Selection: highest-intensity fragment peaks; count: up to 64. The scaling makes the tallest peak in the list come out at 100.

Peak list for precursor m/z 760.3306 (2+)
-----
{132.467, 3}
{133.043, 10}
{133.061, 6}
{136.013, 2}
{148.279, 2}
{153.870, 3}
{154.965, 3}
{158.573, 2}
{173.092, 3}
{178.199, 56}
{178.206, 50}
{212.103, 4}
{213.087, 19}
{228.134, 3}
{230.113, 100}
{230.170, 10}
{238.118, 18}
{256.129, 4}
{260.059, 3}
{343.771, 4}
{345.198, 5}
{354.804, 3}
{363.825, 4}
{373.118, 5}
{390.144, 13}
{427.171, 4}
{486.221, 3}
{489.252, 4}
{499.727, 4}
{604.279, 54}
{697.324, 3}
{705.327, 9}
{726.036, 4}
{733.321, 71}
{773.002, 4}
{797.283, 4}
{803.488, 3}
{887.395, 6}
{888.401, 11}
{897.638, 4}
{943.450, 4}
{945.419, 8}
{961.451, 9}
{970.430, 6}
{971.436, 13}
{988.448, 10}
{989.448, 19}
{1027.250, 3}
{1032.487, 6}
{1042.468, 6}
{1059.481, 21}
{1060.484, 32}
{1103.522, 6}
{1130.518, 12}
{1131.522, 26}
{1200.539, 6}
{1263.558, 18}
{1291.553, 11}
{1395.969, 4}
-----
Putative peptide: (tmt)-DGSDEPGTAAC(cam)PN (99%)
Chemical formula: C57[13C]4H95N16[15N]O26S | Mass error: +0.5 ppm | Intensity explained: 52% | Species: Mus musculus | Neutral mass: 1518.647 Da | Specificity: one end was not made by the enzyme
Fragment assignments:
ion	m/z
y2	230.113
b5	733.321
b4	604.279
b9	1059.481
y2-17	213.087
internal PGT-18	238.118
y3	390.144
b10	1130.518
b8	988.448
imm C(cam)	133.043
tag ion	230.170
a5	705.327
y1	133.061
b8-18	970.430
b7	887.395
b1	345.198
y3-17	373.118
y2-18	212.103
b3	489.252
internal PGT	256.129
internal TA	173.092

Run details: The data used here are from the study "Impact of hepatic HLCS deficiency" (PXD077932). The origin of the sample is Mus musculus. Sample conditions: run type: fraction series; material: liver; genotype: Hlcs floxed; time: 24 h fasted; tmt mix: eGFP-injected control and iCre-injected Hlcs liver knockout; fraction: 9. Enzyme: trypsin. The measurements used Orbitrap Fusion Lumos as the mass spectrometer and HCD for fragmentation.